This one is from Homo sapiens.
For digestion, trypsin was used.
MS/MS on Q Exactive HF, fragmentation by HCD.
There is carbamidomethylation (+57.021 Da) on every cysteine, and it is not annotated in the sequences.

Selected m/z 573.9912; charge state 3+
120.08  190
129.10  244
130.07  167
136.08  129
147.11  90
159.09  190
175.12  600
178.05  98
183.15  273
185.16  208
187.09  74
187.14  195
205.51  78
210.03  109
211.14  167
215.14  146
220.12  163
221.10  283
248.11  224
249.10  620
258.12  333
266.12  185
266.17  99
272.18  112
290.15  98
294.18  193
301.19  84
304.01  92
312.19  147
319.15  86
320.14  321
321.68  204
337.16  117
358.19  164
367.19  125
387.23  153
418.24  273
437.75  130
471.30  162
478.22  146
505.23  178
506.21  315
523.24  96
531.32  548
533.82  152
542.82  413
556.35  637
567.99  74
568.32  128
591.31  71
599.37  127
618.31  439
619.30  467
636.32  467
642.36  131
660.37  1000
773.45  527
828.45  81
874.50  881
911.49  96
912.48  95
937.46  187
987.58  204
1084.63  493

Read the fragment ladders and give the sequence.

The neutral mass calculated from the precursor m/z 573.9912 and charge 3+ is 1718.952 Da.

For the y series, read from the C-terminus and start from water plus a proton (19.018):
y1 175.12: +156.10 = R
y2 290.15: +115.03 = D
y3 418.24: +128.09 = K
y4 531.32: +113.08 = L/I
y5 660.37: +129.05 = E
y6 773.45: +113.08 = L/I
y7 874.50: +101.05 = T
y8 987.58: +113.08 = L/I
y9 1084.63: +97.05 = P
Whole peptide (MH+) minus the last y ion: 635.33 = residues left unassigned

b ladder, read from the N-terminal end, beginning with a proton (1.007):
b2 266.12: +265.11 = possibly H + Q
b3 337.16: +71.04 = A
b4 523.24: +186.08 = W
b5 636.32: +113.08 = L/I

That gives [gap 265.11]AWLPLTLELKDR; these steps do not settle the rest. L stands for leucine or isoleucine, which have the same mass.

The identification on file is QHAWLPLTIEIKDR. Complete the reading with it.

QH accounts for the 265.11 gap (calc. 265.117).
Calculated mass 1718.947 Da; observed 1718.952 Da.

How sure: 99%
Ions assigned: 660.37 (y5); 874.50 (y7); 249.10 (b2-NH3); 175.12 (y1); 531.32 (y4); 773.45 (y6); 1084.63 (y9); 636.32 (b5); 619.30 (b5-NH3); 618.31 (b5-H2O); 542.82 (y9++); 258.12 (internal AW); 320.14 (b3-NH3); 506.21 (b4-NH3); 183.15 (internal LP-CO); 418.24 (y3); 248.11 (b2-H2O); 987.58 (y8); 321.68 (y5-H2O++); 187.14 (internal LT-CO); 294.18 (internal PLT-H2O); 159.09 (imm(W)); 266.12 (b2); 505.23 (b4-H2O); 211.14 (internal LP); 358.19 (b6-H2O++); 387.23 (y6++); 533.82 (y9-H2O++); 312.19 (internal PLT); 215.14 (internal LT); 642.36 (y5-H2O); 437.75 (y7++); 568.32 (precursor-NH3+++); 599.37 (y10++); 367.19 (b6++); 337.16 (b3); 266.17 (y4++); 290.15 (y2); 523.24 (b4); 319.15 (b3-H2O); 828.45 (b7-H2O); 567.99 (precursor-H2O+++)